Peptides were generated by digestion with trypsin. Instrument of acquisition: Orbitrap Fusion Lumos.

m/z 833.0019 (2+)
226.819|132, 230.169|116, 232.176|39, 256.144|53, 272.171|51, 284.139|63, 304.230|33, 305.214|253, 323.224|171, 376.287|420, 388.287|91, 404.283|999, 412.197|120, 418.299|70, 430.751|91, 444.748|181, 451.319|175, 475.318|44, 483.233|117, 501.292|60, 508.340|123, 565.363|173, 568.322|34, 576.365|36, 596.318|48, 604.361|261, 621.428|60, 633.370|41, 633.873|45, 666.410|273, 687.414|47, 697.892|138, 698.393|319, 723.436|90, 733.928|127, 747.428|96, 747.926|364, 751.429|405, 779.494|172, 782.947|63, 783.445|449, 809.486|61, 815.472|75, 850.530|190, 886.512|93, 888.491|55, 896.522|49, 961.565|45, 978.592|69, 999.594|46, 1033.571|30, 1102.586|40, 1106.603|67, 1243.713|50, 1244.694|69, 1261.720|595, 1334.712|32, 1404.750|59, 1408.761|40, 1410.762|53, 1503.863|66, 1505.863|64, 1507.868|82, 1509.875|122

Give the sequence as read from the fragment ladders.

In neutral form, the 2+ precursor at m/z 833.0019 has a mass of 1663.989 Da.

With water plus a proton (19.018) as the starting point, the y ladder from the C-terminus reads:
y1 451.319: +432.301 = K(+304.21)
y2 565.363: +114.044 = N
y3 666.410: +101.047 = T
y4 779.494: +113.084 = L/I
y5 850.530: +71.036 = A
y6 978.592: +128.062 = Q
y8 1261.720: +283.128 = a gap (could be P + W, in either order)
Interval from the last y ion to the full peptide (MH+): 403.28 = V with the terminal +304.21

With a proton (1.007) as the starting point, the b ladder from the N-terminus reads:
b1 404.283: +403.276 = V with the terminal +304.21
b3 687.414: +283.131 = a gap (could be P + W, in either order)
b4 815.472: +128.058 = Q
b5 886.512: +71.040 = A
b6 999.594: +113.082 = L/I
Between the last b ion and the whole peptide (MH+ - H2O): 647.39 = an unassigned stretch

Together the steps give (+304.21)-V<283.131>QALTNK(+304.21), with each open stretch written as its mass. L stands for leucine or isoleucine, which have the same mass.

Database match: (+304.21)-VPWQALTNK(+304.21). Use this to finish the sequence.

PW accounts for the 283.131 gap (calc. 283.132).
The whole peptide comes to 1663.991 Da, against 1663.989 measured.

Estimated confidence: 0.99
Annotation: 256.14 -> internal-PW-CO, 284.14 -> internal-PW, 305.21 -> whole tag, 376.29 -> a1, 404.28 -> b1, 412.20 -> internal-PWQ, 451.32 -> y1, 483.23 -> internal-PWQA, 565.36 -> y2, 596.32 -> internal-PWQAL, 666.41 -> y3, 687.41 -> b3, 779.49 -> y4, 815.47 -> b4, 850.53 -> y5, 886.51 -> b5, 961.57 -> y6-NH3, 978.59 -> y6, 999.59 -> b6, 1243.71 -> y8-H2O, 1244.69 -> y8-NH3, 1261.72 -> y8